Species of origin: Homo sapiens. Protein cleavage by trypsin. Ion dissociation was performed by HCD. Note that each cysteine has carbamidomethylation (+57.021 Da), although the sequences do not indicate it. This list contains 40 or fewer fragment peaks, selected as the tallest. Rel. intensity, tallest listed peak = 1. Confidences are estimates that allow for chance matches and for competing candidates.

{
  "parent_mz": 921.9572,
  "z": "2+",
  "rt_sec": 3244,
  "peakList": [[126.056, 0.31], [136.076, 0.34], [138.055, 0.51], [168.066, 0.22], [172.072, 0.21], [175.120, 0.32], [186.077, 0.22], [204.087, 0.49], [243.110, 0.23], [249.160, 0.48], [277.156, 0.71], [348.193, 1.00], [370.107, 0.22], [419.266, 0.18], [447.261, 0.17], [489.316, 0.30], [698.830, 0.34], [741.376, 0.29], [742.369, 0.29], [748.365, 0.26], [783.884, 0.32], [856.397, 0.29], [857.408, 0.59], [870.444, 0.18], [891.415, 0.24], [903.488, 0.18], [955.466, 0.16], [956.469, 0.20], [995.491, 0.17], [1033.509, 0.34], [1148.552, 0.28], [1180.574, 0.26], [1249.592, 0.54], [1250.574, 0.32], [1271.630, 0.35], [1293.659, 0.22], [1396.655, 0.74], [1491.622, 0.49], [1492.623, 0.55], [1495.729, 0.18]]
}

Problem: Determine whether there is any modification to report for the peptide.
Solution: No modification to report.

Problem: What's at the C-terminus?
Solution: The residue is arginine (R).

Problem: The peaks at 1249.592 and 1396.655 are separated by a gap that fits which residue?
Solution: A residue mass of 147.068, that of phenylalanine (F), matches the observed gap of 147.063.

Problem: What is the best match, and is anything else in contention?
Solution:
- LYAVFTDYEHDKVSR (99%)

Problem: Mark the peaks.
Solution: 136.076: Imm-Y, 175.120: y1, 249.160: a2, 277.156: b2, 348.193: b3, 419.266: a4, 447.261: b4, 489.316: y4, 698.830: y11++, 748.365: y12++, 783.884: y13++, 870.444: y7, 955.466: b8-H2O, 1033.509: y8, 1249.592: y10, 1396.655: y11, 1495.729: y12

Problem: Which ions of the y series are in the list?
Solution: y1, y4, y7, y8, y10, y11, y12 and y13.

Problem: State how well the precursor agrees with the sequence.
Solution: The calculated m/z equals 921.9547; accordingly, the error equals +2.7 ppm.

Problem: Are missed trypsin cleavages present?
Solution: 1, C-terminal to K12.